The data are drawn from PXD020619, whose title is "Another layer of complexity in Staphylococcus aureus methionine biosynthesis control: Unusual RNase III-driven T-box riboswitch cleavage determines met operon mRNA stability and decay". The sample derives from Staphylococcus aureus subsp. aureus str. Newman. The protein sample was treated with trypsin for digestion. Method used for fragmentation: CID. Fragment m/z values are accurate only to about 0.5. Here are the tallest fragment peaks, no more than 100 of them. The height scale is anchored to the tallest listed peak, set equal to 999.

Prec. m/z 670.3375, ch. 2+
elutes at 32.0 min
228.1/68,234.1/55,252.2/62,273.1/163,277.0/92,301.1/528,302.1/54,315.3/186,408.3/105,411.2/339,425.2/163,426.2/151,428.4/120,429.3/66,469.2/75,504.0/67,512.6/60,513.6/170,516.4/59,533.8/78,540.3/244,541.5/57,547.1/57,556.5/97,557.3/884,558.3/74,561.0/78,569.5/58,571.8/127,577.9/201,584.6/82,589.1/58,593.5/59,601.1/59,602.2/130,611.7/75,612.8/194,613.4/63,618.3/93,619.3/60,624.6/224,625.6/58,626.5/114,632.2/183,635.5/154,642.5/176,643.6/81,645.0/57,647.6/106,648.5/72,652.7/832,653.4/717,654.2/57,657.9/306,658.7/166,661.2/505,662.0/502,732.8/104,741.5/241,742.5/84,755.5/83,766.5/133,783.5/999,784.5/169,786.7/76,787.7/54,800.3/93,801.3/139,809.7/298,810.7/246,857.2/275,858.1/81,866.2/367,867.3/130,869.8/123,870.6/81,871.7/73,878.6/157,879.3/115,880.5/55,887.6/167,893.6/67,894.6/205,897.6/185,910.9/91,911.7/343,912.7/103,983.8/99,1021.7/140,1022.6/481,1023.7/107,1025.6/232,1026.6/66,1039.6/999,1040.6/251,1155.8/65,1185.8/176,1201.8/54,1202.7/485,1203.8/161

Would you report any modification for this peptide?
Yes, list carbamidomethylation on C9 and a heavy SILAC label on K10.

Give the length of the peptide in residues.
Number of residues: 10.

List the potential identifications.
HYQQLINQC[Carbamidomethyl]K[Label:13C(6)15N(2)] (prob. 0.99)

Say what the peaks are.
1039.6 -> y(8), 783.5 -> y(6), 557.3 -> y(4) or b(4), 653.4 -> b(5)-NH3 or y(5)-NH3, 301.1 -> b(2), 661.2 -> precursor-H2O^2, 1202.7 -> y(9), 1022.6 -> y(8)-NH3, 911.7 -> y(7), 411.2 -> b(3)-H2O, 1040.6 -> y(8) iso1, 540.3 -> b(4)-NH3 or y(4)-NH3, 1025.6 -> b(8), 315.3 -> y(2), 897.6 -> b(7), 784.5 -> y(6) iso1, 425.2 -> y(3)-H2O, 273.1 -> a(2), 1203.8 -> y(9) iso1, 766.5 -> b(6)-NH3 or y(6)-NH3, 1023.7 -> y(8)-NH3 iso1, 912.7 -> y(7) iso1, 755.5 -> a(6), 893.6 -> y(7)-H2O, 1026.6 -> b(8) iso1, 429.3 -> b(3)

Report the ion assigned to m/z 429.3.
m/z 429.3 is labelled b(3), which refers to the first 3 residues (HYQ), charge 1+.

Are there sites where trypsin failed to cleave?
Missed cleavages: none.